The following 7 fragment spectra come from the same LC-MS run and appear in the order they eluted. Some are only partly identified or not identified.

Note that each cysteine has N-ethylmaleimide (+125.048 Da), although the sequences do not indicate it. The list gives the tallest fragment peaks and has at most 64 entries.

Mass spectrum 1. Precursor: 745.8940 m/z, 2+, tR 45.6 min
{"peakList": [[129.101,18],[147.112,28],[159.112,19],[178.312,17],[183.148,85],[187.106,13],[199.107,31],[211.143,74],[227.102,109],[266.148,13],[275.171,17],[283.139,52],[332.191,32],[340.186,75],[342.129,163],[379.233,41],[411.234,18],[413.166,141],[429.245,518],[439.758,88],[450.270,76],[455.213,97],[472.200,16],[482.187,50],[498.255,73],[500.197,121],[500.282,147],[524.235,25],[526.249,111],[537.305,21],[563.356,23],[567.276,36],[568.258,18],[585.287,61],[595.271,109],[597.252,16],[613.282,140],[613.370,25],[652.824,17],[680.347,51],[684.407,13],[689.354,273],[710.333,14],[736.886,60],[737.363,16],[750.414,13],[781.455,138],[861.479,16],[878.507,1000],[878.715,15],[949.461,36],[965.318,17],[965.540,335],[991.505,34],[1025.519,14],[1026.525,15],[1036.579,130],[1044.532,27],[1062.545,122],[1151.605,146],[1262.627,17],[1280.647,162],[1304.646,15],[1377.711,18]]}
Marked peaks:
147.112: y1
275.171: y2
332.191: y3
429.245: y4
500.282: y5
613.370: y6
684.407: y7
781.455: y8
878.507: y9
439.758: y9 2+
965.540: y10
1036.579: y11
1151.605: y12
1280.647: y13
689.354: y14 2+
211.143: b2
340.186: b3
455.213: b4
526.249: b5
613.282: b6
710.333: b7
991.505: b10
1062.545: b11
129.101: y1-H2O
411.234: y4-H2O
861.479: y9-NH3
1262.627: y13-H2O
680.347: y14-H2O 2+
595.271: b6-H2O
1044.532: b11-H2O
183.148: a2
498.255: a5
585.287: a6
736.886: prec-H2O 2+
199.107: PE-CO internal
227.102: PE internal
266.148: PPA internal
283.139: PGQ internal
342.129: PED internal
379.233: PPAL internal
413.166: PEDA internal
450.270: PPALA internal
500.197: PEDAS internal
597.252: PEDASP internal
Proposed peptide: LPEDASPPALAPGQK (prob. 99%)
Measured neutral mass: 1489.773 Da

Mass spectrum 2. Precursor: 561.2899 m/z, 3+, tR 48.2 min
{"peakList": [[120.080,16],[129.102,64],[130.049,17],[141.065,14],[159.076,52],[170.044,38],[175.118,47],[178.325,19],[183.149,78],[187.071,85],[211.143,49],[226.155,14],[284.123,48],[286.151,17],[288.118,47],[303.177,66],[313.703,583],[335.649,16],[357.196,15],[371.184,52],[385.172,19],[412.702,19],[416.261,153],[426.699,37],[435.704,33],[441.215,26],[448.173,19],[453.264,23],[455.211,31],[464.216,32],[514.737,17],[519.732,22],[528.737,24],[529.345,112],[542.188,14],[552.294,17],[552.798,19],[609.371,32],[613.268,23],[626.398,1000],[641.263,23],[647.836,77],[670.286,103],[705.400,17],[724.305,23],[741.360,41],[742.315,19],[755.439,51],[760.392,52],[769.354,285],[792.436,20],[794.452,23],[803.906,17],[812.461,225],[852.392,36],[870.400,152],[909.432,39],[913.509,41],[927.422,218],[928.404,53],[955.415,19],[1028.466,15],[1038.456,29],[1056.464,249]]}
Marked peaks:
175.118: y1
303.177: y2
416.261: y3
529.345: y4
626.398: y5
313.703: y5 2+
755.439: y6
812.461: y7
913.509: y8
226.155: b2
357.196: b3
670.286: b6
335.649: b6 2+
769.354: b7
870.400: b8
435.704: b8 2+
927.422: b9
464.216: b9 2+
1056.464: b10
528.737: b10 2+
286.151: y2-NH3
609.371: y5-NH3
794.452: y7-H2O
441.215: b4-NH3
852.392: b8-H2O
426.699: b8-H2O 2+
455.211: b9-H2O 2+
1038.456: b10-H2O
519.732: b10-H2O 2+
741.360: a7
1028.466: a10
141.065: TG-H2O internal
159.076: TG internal
183.149: PL-CO internal
187.071: GE internal
211.143: PL internal
284.123: GEP internal
288.118: TGE internal
385.172: TGEP internal
542.188: PMTD[-18.0106]D internal
641.263: PMTD[-18.0106]DV internal
Proposed peptide: KPMTD[-18.0106]DVTGEPLIQR (prob. 35%) or KPMTDD[-18.0106]VTGEPLIQR (prob. 35%) or KPMT[-18.0106]DDVTGEPLIQR (prob. 20%)
These differ only in where the modification sits.
Measured neutral mass: 1680.848 Da

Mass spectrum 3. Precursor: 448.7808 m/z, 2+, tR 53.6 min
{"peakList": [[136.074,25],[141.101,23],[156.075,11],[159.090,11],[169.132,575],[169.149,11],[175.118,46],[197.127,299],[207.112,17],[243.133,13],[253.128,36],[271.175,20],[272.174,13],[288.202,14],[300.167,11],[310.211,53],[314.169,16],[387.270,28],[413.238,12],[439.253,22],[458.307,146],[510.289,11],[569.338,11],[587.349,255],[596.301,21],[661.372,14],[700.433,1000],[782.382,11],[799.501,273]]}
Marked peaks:
175.118: y1
288.202: y2
387.270: y3
458.307: y4
587.349: y5
700.433: y6
799.501: y7
197.127: b2
310.211: b3
439.253: b4
510.289: b5
271.175: y2-NH3
569.338: y5-H2O
169.132: a2
243.133: LE internal
314.169: LEA internal
413.238: VLEA internal
Proposed peptide: PVLEAVIR (prob. 99%)
Measured neutral mass: 895.547 Da

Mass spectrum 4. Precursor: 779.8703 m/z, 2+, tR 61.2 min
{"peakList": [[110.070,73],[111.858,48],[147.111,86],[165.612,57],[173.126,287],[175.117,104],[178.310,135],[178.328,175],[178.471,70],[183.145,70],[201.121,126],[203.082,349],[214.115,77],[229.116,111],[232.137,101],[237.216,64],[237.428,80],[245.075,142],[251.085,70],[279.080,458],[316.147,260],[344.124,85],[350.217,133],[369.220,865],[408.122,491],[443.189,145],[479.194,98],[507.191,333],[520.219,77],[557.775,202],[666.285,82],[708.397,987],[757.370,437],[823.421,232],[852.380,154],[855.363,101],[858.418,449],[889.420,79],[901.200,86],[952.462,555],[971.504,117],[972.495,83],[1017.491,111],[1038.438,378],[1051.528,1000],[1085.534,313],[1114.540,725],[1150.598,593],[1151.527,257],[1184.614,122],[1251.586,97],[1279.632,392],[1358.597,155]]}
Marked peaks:
175.117: y1
369.220: y3
708.397: y6
823.421: y7
952.462: y8
1051.528: y9
1150.598: y10
1279.632: y11
279.080: b2
408.122: b3
507.191: b4
344.124: b3-CH4SO
443.189: b4-CH4SO
251.085: a2
479.194: a4
201.121: EV-CO internal
229.116: EV internal
245.075: ED internal
Proposed peptide: MM[+15.9949]EVVEDPLEPPR isolated at M+1 (prob. 50%) or M[+15.9949]MEVVEDPLEPPR isolated at M+1 (prob. 50%)
These differ only in where the modification sits.
Measured neutral mass: 1557.726 Da (M+1 peak)

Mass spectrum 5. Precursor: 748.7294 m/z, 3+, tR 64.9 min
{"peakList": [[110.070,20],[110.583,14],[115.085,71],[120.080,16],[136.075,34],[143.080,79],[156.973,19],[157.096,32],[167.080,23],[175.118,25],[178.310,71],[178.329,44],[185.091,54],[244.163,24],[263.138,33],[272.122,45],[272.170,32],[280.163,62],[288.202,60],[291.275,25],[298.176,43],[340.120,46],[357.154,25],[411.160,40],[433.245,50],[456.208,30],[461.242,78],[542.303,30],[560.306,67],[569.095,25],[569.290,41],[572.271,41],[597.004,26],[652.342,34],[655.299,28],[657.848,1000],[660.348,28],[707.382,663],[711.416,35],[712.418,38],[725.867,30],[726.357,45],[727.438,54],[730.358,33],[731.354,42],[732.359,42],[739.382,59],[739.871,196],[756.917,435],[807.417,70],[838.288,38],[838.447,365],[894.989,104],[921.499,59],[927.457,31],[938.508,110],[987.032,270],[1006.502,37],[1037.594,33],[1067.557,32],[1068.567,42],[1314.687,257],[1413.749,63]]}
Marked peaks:
175.118: y1
272.170: y2
727.438: y7
1314.687: y12
657.848: y12 2+
1413.749: y13
707.382: y13 2+
756.917: y14 2+
838.447: y15 2+
894.989: y16 2+
938.508: y17 2+
987.032: y18 2+
143.080: b2
272.122: b3
456.208: b5
569.290: b6
732.359: b7
115.085: a2
157.096: PS-CO internal
167.080: PS-H2O internal
185.091: PS internal
263.138: YV internal
280.163: PSL-H2O internal
298.176: PSL internal
411.160: AEH[+15.9949]G internal
560.306: PSLYV internal
110.070: immonium H
136.075: immonium Y
Proposed peptide: AAEPSLYVVPHAEH[+15.9949]GAILTPR (prob. 35%) or AAEPSLYVVPH[+15.9949]AEHGAILTPR (prob. 30%) or AAEPSLYVVP[+15.9949]HAEHGAILTPR (prob. 5%) or something else (prob. 30%)
These differ only in where the modification sits.
Measured neutral mass: 2243.166 Da

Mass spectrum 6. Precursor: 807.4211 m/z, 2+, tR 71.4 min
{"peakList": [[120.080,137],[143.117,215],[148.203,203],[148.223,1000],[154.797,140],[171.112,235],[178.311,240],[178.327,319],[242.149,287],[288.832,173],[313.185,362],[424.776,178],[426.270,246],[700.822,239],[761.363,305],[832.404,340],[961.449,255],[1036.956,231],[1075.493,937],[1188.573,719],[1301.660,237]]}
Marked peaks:
761.363: y6
832.404: y7
961.449: y8
1075.493: y9
1188.573: y10
1301.660: y11
171.112: b2
242.149: b3
313.185: b4
426.270: b5
143.117: a2
Proposed peptide: AVAALLNEAEQEVQ[+0.9840]K (prob. 50%) or AVAALLNEAEQ[+0.9840]EVQK (prob. 45%)
These differ only in where the modification sits.
Source protein: NADH dehydrogenase [ubiquinone] 1 beta subcomplex subunit 9 (FGENESH: predicted gene_12.222, A0A061ATK7)
Residues: 62-76
Taxon: Rhodotorula toruloides
Measured neutral mass: 1612.828 Da

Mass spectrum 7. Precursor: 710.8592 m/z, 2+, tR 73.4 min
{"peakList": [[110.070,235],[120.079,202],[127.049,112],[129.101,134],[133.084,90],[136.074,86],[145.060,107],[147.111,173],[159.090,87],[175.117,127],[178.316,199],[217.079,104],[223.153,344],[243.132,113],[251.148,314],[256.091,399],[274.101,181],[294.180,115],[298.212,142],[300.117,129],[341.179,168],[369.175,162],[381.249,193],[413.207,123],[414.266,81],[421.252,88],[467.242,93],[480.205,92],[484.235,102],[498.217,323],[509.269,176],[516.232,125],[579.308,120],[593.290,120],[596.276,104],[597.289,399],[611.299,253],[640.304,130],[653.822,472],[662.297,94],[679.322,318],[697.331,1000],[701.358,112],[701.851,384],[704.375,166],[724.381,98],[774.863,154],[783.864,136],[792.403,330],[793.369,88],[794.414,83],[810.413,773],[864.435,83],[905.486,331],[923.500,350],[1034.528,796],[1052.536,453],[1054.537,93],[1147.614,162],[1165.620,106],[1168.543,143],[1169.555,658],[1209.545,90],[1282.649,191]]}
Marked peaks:
147.111: y1
294.180: y2
509.269: y5
640.304: y6
697.331: y7
810.413: y8
923.500: y9
1052.536: y10
1165.620: y11
145.060: b2
256.091: b3
369.175: b4
498.217: b5
611.299: b6
724.381: b7
129.101: y1-H2O
679.322: y7-H2O
792.403: y8-H2O
905.486: y9-H2O
1034.528: y10-H2O
1147.614: y11-H2O
127.049: b2-H2O
480.205: b5-H2O
593.290: b6-H2O
341.179: a4
701.851: prec-H2O 2+
243.132: IE internal
120.079: immonium F
Proposed peptide: GSE[-18.0106]IEIIGMGASFK (prob. 25%) or GSEIE[-18.0106]IIGMGASFK (prob. 25%) or GS[-18.0106]EIEIIGMGASFK (prob. 15%) or something else (prob. 35%)
These differ only in where the modification sits.
Measured neutral mass: 1419.704 Da

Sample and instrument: The study covers Yarrowia lipolytica and Rhodotorula toruloides. Conditions of this sample: strain: IFO0880; material: cells; method: label-free data-dependent acquisition, Orbitrap Fusion Lumos. Protease: trypsin. Fragmentation method: HCD.